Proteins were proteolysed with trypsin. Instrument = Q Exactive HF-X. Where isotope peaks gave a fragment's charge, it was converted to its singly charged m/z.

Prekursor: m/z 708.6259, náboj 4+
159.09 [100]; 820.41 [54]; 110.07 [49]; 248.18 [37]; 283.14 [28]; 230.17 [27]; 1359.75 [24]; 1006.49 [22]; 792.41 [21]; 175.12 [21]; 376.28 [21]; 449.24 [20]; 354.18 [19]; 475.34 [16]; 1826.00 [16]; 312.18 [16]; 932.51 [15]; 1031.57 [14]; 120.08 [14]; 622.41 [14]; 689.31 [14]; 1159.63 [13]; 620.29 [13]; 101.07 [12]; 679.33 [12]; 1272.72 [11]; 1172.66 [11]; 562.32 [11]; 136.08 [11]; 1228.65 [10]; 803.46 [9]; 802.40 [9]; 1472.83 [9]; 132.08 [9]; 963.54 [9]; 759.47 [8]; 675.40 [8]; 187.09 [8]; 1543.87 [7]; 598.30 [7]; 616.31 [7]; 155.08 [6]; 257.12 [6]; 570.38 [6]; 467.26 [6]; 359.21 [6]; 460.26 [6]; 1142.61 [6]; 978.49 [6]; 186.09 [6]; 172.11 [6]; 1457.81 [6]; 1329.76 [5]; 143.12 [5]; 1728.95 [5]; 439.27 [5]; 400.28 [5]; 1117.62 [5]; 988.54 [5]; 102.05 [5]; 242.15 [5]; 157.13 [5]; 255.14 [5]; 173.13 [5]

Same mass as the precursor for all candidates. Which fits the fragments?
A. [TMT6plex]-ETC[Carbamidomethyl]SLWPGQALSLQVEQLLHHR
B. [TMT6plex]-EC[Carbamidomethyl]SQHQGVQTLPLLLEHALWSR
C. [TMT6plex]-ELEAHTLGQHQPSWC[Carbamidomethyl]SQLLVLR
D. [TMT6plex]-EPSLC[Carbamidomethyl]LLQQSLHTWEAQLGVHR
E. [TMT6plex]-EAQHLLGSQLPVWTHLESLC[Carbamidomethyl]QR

Option A.

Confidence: 0.99
Identified fragments: 101.07 imm(Q); 102.05 imm(E); 110.07 imm(H); 155.08 internal PG; 159.09 imm(W); 175.12 y1; 186.09 internal GQ; 230.17 intact tag; 242.15 internal LQ; 257.12 internal GQA; 283.14 internal PGQ; 312.18 y2; 354.18 internal PGQA; 359.21 b1; 449.24 y3; 460.26 b2; 467.26 internal PGQAL; 562.32 y4; 620.29 b3; 675.40 y5; 689.31 b4-18; 792.41 a5; 802.40 b5-18; 803.46 y6; 820.41 b5; 932.51 y7; 978.49 a6; 1006.49 b6; 1031.57 y8; 1142.61 y9-17; 1159.63 y9; 1272.72 y10; 1359.75 y11; 1472.83 y12; 1543.87 y13; 1728.95 y15; 1826.00 y16